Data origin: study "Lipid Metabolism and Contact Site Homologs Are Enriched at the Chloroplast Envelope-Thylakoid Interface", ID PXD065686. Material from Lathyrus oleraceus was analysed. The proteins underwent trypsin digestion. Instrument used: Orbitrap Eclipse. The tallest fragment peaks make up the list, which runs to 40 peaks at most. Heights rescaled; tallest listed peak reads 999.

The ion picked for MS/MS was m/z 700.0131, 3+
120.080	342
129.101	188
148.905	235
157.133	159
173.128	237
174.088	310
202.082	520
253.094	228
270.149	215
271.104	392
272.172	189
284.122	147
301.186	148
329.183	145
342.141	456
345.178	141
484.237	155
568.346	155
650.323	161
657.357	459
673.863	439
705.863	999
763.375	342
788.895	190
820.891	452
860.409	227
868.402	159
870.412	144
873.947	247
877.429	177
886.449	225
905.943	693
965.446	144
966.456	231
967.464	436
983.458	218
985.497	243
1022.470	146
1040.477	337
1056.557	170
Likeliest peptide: SSLGLDDPDAAAVHM[Oxidation]EIGRK (confidence 90%)
Elemental formula: C87H144N26O32S | Theoretical neutral mass: 2097.0161 Da | Mass error: +0.7 ppm | Share of listed intensity explained: 45% | Bonds covered: 7 of 19 | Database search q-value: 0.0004 | Stretches of unproven order: S1-L3, P8-A11, A12-V13, H14-K20
Fragment matches: 129.10 = y1-18, 270.15 = b3-18, 284.12 = PDA internal, 345.18 = b4, 673.86 = y13-64^2+, 705.86 = y13^2+, 763.38 = y14^2+, 788.90 = y15-64^2+, 820.89 = y15^2+, 873.95 = y17-64^2+, 877.43 = y16^2+, 886.45 = y7, 905.94 = y17^2+, 967.46 = b19-18^2+, 1056.56 = y9